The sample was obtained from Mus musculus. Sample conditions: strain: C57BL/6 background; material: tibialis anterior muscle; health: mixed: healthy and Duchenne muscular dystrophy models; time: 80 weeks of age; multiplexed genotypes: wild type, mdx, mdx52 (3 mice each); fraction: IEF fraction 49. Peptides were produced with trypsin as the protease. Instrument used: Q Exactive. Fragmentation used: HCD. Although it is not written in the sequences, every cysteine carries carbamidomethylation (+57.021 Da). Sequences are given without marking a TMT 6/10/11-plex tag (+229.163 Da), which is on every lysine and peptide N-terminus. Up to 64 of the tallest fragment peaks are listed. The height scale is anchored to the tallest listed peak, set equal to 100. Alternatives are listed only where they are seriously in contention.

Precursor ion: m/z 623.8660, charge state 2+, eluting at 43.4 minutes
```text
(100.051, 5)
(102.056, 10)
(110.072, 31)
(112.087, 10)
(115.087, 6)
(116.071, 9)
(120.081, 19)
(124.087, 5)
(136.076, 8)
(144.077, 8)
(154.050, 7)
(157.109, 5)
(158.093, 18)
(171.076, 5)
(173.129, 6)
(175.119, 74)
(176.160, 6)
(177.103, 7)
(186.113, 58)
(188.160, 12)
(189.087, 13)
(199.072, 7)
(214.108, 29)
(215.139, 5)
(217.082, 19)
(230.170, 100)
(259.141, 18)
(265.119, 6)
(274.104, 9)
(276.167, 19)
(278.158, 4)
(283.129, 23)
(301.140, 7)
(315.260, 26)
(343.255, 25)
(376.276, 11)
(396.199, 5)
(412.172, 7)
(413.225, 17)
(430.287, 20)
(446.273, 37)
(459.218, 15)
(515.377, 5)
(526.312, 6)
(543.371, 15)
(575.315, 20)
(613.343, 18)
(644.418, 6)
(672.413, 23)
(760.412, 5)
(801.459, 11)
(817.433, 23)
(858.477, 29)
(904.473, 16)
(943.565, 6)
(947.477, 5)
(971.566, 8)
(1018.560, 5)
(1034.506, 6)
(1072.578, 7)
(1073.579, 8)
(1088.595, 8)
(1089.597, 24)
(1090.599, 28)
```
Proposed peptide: LSLEEGLTR
Est. probability: 99%
Modifications: only the fixed ones
Elemental formula: C51[13C]4H96N13[15N]O18
Error: +3.4 ppm
Explained intensity: 49%
Backbone bonds with an ion: 8 of 8
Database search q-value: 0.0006
Source protein: Microtubule-actin cross-linking factor 1, isoforms 1/2/3/4 (Macf1, Q9QXZ0)
Precursor neutral mass: 1245.717 Da
Stretches of unproven order: none
Annotated peaks:
- 102.056: immonium E
- 112.087: immonium R-NH3
- 157.109: y1-H2O
- 158.093: y1-NH3
- 175.119: y1
- 230.170: intact tag
- 259.141: y2-NH3
- 276.167: y2
- 315.260: a1
- 343.255: b1
- 430.287: b2
- 446.273: y4
- 515.377: a3
- 543.371: b3
- 575.315: y5
- 644.418: a4
- 672.413: b4
- 801.459: b5
- 858.477: b6
- 904.473: y8
- 943.565: a7
- 971.566: b7